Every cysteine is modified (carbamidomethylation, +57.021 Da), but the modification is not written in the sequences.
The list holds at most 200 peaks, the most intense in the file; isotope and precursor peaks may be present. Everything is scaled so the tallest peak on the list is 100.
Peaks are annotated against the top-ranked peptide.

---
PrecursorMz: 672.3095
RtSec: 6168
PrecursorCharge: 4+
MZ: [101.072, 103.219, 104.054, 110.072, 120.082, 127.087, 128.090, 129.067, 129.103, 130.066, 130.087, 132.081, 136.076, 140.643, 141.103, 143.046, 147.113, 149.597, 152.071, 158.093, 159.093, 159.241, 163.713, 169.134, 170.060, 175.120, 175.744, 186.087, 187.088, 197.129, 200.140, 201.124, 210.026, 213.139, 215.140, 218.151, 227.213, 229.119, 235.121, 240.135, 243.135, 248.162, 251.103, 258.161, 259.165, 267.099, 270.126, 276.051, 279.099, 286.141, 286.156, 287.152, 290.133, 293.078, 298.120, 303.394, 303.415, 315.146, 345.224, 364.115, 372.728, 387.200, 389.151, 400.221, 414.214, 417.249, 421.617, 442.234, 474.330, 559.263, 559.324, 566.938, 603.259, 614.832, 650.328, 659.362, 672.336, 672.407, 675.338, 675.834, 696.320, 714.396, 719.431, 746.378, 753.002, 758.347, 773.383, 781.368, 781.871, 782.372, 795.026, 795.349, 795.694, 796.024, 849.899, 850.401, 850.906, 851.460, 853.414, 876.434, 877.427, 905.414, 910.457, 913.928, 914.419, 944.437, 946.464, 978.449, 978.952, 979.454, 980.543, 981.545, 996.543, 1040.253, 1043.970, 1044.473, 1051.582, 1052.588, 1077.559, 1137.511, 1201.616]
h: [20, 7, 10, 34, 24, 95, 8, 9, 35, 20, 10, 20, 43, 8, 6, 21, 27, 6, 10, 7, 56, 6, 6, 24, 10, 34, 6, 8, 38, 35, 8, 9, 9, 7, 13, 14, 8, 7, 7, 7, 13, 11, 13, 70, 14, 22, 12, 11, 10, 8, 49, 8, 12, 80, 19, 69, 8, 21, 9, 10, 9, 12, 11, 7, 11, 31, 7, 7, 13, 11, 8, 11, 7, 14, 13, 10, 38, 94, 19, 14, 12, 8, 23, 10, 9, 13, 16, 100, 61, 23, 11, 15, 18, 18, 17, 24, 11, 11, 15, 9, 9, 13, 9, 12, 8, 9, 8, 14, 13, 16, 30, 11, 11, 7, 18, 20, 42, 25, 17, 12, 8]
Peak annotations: 175.120 [y1], 417.249 [y3], 773.383 [y7], 387.200 [y7++], 675.338 [y11++], 781.368 [y13++], 849.899 [y14++], 566.938 [y14+++], 913.928 [y15++], 978.449 [y16++], 1043.970 [y17++], 696.320 [y17+++], 758.347 [y18+++], 286.156 [b2], 414.214 [b3], 795.026 [b19+++], 158.093 [y1-NH3], 400.221 [y3-NH3], 905.414 [y15-NH3++], 603.259 [b9-NH3++], 258.161 [a2], 389.151 [int MEQ], 101.072 [imm Q], 104.054 [imm M], 110.072 [imm H], 136.076 [imm Y], 159.093 [imm W], 259.165 [a2 13C], 675.834 [y11++ 13C], 781.871 [y13++ 13C], 782.372 [y13++ 13C2], 850.401 [y14++ 13C], 850.906 [y14++ 13C2], 978.952 [y16++ 13C], 979.454 [y16++ 13C2], 1044.473 [y17++ 13C]
Best hit: VWQWMEQHPDYQREPGSDLER
Assignment confidence: firm, 99%
Runners-up: none
Modified residues: none; Elemental formula: C118H168N34O37S; Calculated mass: 2685.2030 Da; Precursor error: +2.2 ppm; Intensity explained: 37%; Bonds covered: 12 of 20; Species: Drosophila melanogaster; Order not fixed by the main ion series: V1-W2, P9-D10, Y11-E14, P15-D18

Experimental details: Sample species: Drosophila melanogaster. The protein sample was treated with trypsin for digestion. The data were collected using HCD fragmentation.